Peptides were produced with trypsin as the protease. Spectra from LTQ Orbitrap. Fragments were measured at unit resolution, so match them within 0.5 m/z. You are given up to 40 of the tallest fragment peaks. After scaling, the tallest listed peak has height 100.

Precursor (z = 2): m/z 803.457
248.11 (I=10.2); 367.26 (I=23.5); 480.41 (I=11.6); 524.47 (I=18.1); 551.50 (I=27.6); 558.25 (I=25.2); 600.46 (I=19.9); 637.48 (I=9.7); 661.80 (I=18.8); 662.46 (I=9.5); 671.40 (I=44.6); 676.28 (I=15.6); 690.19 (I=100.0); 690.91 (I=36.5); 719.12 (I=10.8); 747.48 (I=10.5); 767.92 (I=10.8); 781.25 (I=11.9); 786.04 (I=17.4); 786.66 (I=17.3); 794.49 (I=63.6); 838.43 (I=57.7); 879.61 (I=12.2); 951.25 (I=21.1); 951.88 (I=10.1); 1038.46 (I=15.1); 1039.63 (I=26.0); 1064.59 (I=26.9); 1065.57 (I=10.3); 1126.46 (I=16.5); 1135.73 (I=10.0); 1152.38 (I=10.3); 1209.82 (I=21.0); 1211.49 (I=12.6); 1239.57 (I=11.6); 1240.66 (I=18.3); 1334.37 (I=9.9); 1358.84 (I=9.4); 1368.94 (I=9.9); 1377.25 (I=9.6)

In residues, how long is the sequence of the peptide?
Residue count: 15.

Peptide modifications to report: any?
Yes. On the peptide: carbamidomethylation on C7 and a heavy SILAC label on R15.

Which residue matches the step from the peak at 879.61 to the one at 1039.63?
For a gap of 160.02, the match is cysteine (C) with carbamidomethylation, with residue mass 160.03.

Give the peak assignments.
367.26 (y3) | 480.41 (y4) | 551.50 (y5) | 794.49 (p-H2O++) | 879.61 (y8) | 1039.63 (y9) | 1135.73 (y10-NH3) | 1209.82 (y11) | 1368.94 (b13)

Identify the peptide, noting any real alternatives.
{"LGILGLC(+57.02)NTLAIEGR(+6.02)": 0.99}